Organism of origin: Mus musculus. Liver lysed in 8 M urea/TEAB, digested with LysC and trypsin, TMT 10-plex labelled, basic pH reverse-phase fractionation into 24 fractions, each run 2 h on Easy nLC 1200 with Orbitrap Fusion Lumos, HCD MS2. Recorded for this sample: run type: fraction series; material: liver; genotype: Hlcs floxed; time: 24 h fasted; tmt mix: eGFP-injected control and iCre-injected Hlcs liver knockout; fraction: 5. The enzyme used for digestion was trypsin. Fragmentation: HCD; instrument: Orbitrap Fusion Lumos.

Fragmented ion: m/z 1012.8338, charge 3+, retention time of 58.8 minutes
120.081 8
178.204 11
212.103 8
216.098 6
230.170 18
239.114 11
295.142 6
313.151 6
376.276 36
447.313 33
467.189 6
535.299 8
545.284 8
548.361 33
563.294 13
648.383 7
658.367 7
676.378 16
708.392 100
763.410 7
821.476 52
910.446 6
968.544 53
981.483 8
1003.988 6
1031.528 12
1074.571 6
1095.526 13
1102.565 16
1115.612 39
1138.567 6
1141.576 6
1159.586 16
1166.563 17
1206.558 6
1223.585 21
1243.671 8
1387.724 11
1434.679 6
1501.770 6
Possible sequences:
* HTGPGILSM(+15.99)ANAGPNTNGSQFFIC(+57.02)TAK(+229.16), confident, 99%
Modifications: oxidation on M9, carbamidomethylation on C24 and a TMT 6/10/11-plex tag on K27
Theoretical neutral mass: 3035.4796 Da
Intensity explained: 95%
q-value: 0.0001
Protein match: Peptidyl-prolyl cis-trans isomerase A (Ppia, P17742)
Protein positions: 92-118
Peak assignments:
708.392 → y4
968.544 → y6
821.476 → y5
1115.612 → y7
376.276 → y1
548.361 → y3
447.313 → y2
1223.585 → b13
230.170 → intact tag
1166.563 → b12
1102.565 → b12-CH4SO
676.378 → b7
1159.586 → b13-CH4SO
563.294 → b6
1095.526 → b11
1031.528 → b11-CH4SO
239.114 → b2
1387.724 → y10
120.081 → imm(F)
545.284 → b6-H2O
1243.671 → y8
212.103 → int(PN)
981.483 → b10
535.299 → a6
658.367 → b7-H2O
648.383 → a7
763.410 → b8
216.098 → int(NT)
910.446 → b9
1138.567 → a12
1501.770 → y11
1434.679 → b15
313.151 → int(PNT)
295.142 → int(FF)
1206.558 → b13-NH3